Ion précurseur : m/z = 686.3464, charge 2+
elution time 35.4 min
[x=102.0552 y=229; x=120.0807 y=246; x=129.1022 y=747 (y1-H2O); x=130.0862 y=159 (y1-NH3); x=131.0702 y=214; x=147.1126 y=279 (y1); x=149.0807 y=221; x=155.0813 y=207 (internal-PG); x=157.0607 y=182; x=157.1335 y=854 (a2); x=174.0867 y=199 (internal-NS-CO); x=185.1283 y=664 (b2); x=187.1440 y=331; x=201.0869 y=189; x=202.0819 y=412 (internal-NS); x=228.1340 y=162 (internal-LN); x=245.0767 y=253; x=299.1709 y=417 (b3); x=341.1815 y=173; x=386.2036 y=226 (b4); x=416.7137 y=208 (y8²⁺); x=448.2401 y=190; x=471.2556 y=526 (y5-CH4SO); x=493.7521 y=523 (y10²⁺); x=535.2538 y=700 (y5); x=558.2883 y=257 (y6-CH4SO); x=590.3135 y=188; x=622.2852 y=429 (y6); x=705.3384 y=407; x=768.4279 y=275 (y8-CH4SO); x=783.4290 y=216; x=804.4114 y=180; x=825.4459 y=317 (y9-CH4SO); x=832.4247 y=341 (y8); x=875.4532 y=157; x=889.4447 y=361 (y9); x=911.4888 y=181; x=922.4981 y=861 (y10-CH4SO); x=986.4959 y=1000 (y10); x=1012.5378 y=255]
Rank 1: ALNSPGPLSPSGM(+15.99)K (fairly confident, 95%)
Mods: oxidation on M13
Formula: C58H98N16O20S
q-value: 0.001
From protein: Transcription factor E2-alpha (TCF3, P15923)
Location: 131-144
Protein's organism: Homo sapiens
Stretches of unproven order: A1-L2, P7-L8, P10-M13

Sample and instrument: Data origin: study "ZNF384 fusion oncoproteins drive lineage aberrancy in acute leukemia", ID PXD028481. This one is from Homo sapiens. Digestion of the proteins employed trypsin. The instrument in this experiment was Q Exactive; ions were fragmented by HCD.